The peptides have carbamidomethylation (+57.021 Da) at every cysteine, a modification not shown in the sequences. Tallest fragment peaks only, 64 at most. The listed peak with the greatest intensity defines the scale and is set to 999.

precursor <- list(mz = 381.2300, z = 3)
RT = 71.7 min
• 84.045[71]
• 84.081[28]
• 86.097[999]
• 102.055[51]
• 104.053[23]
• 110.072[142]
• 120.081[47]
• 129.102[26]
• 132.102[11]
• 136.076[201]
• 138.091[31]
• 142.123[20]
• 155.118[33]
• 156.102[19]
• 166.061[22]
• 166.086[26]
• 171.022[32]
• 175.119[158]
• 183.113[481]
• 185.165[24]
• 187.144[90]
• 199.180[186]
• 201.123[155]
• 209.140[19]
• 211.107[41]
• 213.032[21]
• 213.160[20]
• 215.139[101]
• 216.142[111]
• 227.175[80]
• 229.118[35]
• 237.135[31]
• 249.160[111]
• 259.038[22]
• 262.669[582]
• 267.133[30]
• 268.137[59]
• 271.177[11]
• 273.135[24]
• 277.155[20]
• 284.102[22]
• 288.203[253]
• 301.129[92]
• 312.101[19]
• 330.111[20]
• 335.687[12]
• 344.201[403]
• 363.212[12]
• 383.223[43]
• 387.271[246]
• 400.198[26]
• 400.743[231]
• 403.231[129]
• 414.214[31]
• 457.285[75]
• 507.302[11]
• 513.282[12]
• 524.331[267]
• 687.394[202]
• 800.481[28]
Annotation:
175.119 y1
288.203 y2
387.271 y3
524.331 y4
262.669 y4²⁺
687.394 y5
344.201 y5²⁺
800.481 y6
400.743 y6²⁺
457.285 y7²⁺
229.118 b2
271.177 y2-NH3
507.302 y4-NH3
335.687 y5-NH3²⁺
211.107 b2-H2O
102.055 a1
201.123 a2
185.165 VL-CO internal
199.180 LL-CO internal
209.140 HV-CO internal
213.160 VL internal
227.175 LL internal
237.135 HV internal
249.160 LY-CO internal
273.135 YH-CO internal
277.155 LY internal
301.129 YH internal
400.198 YHV internal
414.214 LYH internal
513.282 LYHV internal
84.045 imm E-H2O
86.097 imm L/I
110.072 imm H
136.076 imm Y
Proposed sequence: EVLLYHVIR [99%]
PTMs: none
Formula: C54H88N14O13
Precursor error: +2.3 ppm
Intensity explained: 77%
Protein match: FAS1 domain-containing protein (NEMVEDRAFT_v1g170371, A7SGF7)
Position in protein: 36-44
Observed mass: 1140.668 Da

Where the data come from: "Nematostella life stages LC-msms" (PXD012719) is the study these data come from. Species: Nematostella vectensis. The enzyme used for digestion was trypsin. MS/MS on Q Exactive, fragmentation by HCD.